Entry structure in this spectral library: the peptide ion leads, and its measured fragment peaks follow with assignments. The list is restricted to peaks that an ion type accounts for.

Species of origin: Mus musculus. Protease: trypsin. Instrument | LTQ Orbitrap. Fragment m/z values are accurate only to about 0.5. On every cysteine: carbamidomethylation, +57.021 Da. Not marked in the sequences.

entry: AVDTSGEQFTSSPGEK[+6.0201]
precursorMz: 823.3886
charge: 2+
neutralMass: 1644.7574
Mz: [610.24, 711.11, 814.04, 858.22, 917.27, 968.41, 986.41, 1105.23, 1123.40, 1210.13, 1259.43]
relInt: [22, 51, 87, 26, 25, 76, 33, 55, 18, 100, 23]
ion: ["y6+", "y7+", "precursor-H2O++", "y8+", "b9-H2O+", "y9-H2O+", "y9+", "b11-H2O+", "b11+", "b12+", "y12+"]
Confidence: 0.99

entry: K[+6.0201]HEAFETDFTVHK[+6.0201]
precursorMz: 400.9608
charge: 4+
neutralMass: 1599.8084
Mz: [290.19, 310.16, 319.35, 389.31, 390.23, 425.26, 427.36, 473.64, 482.91, 490.27, 491.64, 556.37, 565.45, 602.32, 603.17, 606.92]
relInt: [4, 15, 61, 16, 4, 3, 26, 15, 100, 12, 20, 13, 29, 4, 2, 3]
ion: ["y2+", "b5++", "y5++", "y3+", "y3+ isotope", "b7++", "y7++", "b8-H2O++", "b8++", "y4+", "y8++", "b9++ or y9-H2O++", "y9++", "b5-NH3+", "b5-NH3+ isotope", "b10++"]
Confidence: 0.99